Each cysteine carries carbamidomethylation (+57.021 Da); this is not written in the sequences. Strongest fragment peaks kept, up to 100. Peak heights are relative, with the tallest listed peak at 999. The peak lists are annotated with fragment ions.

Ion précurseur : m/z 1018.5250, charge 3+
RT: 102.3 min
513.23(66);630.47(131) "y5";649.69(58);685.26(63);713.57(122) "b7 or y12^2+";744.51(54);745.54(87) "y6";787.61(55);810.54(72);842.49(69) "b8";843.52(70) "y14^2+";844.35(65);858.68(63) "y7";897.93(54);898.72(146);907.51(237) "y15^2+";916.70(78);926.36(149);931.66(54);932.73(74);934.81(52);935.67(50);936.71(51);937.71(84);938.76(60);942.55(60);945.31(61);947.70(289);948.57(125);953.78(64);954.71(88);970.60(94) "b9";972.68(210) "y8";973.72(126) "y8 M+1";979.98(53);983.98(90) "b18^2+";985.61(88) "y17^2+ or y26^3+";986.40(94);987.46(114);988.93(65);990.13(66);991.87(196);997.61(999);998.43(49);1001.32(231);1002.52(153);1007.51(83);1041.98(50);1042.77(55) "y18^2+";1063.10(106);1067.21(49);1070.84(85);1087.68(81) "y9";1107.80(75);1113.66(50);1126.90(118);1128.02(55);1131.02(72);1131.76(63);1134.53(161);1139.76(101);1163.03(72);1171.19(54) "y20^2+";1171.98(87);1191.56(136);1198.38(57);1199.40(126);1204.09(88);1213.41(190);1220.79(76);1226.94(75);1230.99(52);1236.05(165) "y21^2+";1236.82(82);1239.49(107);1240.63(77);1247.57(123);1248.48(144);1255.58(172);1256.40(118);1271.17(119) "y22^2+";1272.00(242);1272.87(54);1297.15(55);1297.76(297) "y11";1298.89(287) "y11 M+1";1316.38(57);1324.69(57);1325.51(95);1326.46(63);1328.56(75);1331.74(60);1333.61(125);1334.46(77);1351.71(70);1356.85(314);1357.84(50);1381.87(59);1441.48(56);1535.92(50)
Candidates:
1) VDKGLAEEQNGVQLM[+15.9949]KPIDNLDNLLDR (prob. 99%)
Formula: C129H217N37O46S
Intensity explained: 23%
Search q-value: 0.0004
Protein's organism: Staphylococcus aureus
Measured neutral mass: 3052.553 Da

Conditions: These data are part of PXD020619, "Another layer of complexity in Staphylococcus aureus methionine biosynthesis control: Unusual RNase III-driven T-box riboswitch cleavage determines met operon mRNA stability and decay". Sample source (organism): Staphylococcus aureus subsp. aureus str. Newman. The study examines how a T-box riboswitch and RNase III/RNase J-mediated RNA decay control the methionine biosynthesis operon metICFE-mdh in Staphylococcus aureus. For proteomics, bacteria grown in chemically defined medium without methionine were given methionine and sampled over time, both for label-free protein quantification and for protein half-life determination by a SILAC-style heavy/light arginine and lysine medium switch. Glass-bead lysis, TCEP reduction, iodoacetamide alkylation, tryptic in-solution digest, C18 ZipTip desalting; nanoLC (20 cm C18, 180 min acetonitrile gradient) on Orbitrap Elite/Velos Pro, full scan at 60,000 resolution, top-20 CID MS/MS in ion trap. The sample: strain: Newman; material: cells; medium: chemically defined medium without methionine; treatment: methionine addition after methionine deprivation; dose: 10 mM methionine; time: 60 min after methionine addition; method: Orbitrap Elite, label-free. Proteins were cut into peptides with trypsin. MS2 fragmentation method: CID. Low-resolution MS/MS; allow 0.5 m/z on fragment masses.